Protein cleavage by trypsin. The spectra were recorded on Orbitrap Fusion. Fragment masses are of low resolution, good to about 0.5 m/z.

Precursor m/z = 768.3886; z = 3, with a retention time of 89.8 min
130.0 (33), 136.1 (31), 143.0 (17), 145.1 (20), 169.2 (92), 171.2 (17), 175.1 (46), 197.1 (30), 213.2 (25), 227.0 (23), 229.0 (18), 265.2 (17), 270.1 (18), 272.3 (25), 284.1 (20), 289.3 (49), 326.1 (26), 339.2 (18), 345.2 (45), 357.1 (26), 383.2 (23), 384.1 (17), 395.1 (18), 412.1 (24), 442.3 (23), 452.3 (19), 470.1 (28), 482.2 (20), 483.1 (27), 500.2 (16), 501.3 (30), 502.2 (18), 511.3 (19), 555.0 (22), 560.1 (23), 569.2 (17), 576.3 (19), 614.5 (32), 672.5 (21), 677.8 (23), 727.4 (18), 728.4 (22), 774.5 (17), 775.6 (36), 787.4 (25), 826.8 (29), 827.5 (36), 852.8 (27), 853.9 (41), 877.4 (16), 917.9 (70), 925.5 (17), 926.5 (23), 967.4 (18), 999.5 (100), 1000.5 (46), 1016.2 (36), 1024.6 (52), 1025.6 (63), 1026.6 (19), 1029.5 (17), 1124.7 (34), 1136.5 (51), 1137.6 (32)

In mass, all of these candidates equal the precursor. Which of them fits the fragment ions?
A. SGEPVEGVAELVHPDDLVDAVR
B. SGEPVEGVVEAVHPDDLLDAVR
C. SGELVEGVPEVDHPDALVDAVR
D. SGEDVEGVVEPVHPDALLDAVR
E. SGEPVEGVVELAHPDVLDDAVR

Result: A, SGEPVEGVAELVHPDDLVDAVR. How many b and y ions does each candidate match? 15 for A, 9 for B, 4 for C, 3 for D and 13 for E.

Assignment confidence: 99%
Fragment ions:
- 145.1: b2+
- 175.1: y1+
- 345.2: y3+
- 442.3: y4-H2O+ or a5+
- 470.1: b5+
- 500.2: y9++
- 569.2: y16+++ or y10++
- 672.5: y6+
- 787.4: y7+
- 852.8: y16++
- 917.9: y17++
- 967.4: y18++
- 999.5: y9+
- 1000.5: y9+ M+1
- 1136.5: y10+
- 1137.6: y10+ M+1